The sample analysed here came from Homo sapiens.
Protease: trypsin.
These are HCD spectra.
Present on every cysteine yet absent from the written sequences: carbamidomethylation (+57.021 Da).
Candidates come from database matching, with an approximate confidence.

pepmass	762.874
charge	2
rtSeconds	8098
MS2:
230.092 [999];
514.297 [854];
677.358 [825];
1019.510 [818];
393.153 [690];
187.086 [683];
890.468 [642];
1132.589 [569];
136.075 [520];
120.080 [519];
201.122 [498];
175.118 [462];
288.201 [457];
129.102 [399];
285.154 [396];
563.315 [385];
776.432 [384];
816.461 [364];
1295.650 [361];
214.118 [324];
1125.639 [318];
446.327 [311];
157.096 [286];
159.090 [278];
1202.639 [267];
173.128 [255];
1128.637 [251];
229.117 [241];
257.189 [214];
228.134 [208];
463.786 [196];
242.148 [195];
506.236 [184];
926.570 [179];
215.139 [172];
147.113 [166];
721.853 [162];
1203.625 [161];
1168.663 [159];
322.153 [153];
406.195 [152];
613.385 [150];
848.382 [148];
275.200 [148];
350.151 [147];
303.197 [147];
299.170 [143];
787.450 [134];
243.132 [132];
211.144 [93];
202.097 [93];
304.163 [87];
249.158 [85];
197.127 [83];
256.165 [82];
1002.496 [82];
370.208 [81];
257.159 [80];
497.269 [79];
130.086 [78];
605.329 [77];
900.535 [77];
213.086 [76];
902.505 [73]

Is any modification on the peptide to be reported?
Yes, report carbamylation on the N-terminus.

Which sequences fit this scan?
{"[Carbamyl]-WYLENVYPELR": "firm, 99%"}

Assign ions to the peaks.
m/z 230.092: b1
m/z 514.297: y4
m/z 677.358: y5
m/z 1019.510: y8
m/z 393.153: b2
m/z 890.468: y7
m/z 1132.589: y9
m/z 136.075: imm. Y
m/z 175.118: y1
m/z 288.201: y2
m/z 776.432: y6
m/z 1295.650: y10
m/z 214.118: int(NV)
m/z 159.090: imm. W
m/z 506.236: b3
m/z 215.139: int(LE-CO)
m/z 406.195: int(YLE)
m/z 848.382: b6
m/z 243.132: int(LE)
m/z 202.097: a1
m/z 1002.496: y8-NH3
m/z 497.269: y4-NH3

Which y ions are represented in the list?
y1, y2, y4, y5, y6, y7, y8, y9 and y10.

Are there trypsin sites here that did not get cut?
None present.

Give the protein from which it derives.
Polypeptide N-acetylgalactosaminyltransferase 2 (GALNT2, Q10471), residues 428 to 438.

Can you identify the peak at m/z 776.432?
At m/z 776.432: y6, corresponding to the last 6 residues (VYPELR), charge 1+.